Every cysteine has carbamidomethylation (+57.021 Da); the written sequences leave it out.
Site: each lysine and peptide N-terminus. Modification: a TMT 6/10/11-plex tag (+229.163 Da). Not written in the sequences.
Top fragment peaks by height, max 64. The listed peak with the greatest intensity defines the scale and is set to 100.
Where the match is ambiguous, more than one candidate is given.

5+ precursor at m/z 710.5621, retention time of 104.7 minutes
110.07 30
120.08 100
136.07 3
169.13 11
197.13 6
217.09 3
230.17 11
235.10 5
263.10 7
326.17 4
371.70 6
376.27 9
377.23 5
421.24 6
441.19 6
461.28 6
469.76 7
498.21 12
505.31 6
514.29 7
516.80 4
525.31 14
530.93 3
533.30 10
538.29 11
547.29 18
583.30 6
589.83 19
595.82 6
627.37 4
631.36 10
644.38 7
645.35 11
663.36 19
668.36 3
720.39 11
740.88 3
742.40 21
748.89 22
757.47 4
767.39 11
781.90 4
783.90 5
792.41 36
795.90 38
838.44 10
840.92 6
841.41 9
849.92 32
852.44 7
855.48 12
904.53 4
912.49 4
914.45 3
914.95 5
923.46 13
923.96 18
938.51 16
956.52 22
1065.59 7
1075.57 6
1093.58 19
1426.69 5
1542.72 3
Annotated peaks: 110.07 = imm H | 120.08 = imm F | 169.13 = internal-PV-CO | 197.13 = internal-PV | 230.17 = intact tag | 235.10 = internal-FD-CO | 263.10 = internal-FD | 326.17 = internal-PVE | 371.70 = b4++ | 376.27 = y1 | 377.23 = b1 | 441.19 = internal-PVED | 461.28 = y5++ | 469.76 = b6-H2O++ | 498.21 = internal-PVEDG | 505.31 = y2 | 514.29 = b2 | 516.80 = y6-NH3++ | 525.31 = y6++ | 530.93 = b12+++ | 538.29 = b7-H2O++ | 547.29 = b7++ | 589.83 = y7++ | 595.82 = b8++ | 627.37 = b3 | 644.38 = y3-NH3 | 645.35 = b9++ | 663.36 = y8++ | 720.39 = y9++ | 742.40 = b4 | 748.89 = y10++ | 757.47 = y4-NH3 | 767.39 = b11++ | 783.90 = y11-NH3++ | 792.41 = y11++ | 795.90 = b12++ | 840.92 = y12-H2O++ | 841.41 = y12-NH3++ | 849.92 = y12++ | 852.44 = b13++ | 855.48 = b5 | 904.53 = y5-NH3 | 914.45 = y13-H2O++ | 914.95 = y13-NH3++ | 923.46 = y13++ | 923.96 = y13++ isotope | 938.51 = b6-H2O | 956.52 = b6 | 1065.59 = a7 | 1075.57 = b7-H2O | 1093.58 = b7
Ranking:
1. FHLDLTHPVEDGIFDSGNFEQFLREK	0.99
Precursor error: -11.3 ppm; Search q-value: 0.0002; Source protein: Ribosomal protein eL22-like 1 (Rpl22l1, Q9D7S7); Residues: 16-41; Precursor neutral mass: 3547.774 Da

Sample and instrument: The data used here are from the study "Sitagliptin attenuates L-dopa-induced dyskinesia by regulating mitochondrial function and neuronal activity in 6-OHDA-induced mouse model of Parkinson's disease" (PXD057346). In terms of species, the sample is from Mus musculus. The sample: run type: fraction series; material: striatum; mixed conditions: vehicle + L-dopa and sitagliptin + L-dopa; fraction: fraction 09. The sample was digested using trypsin. The mass spectrometer used was Orbitrap Exploris 240, with HCD as the fragmentation method.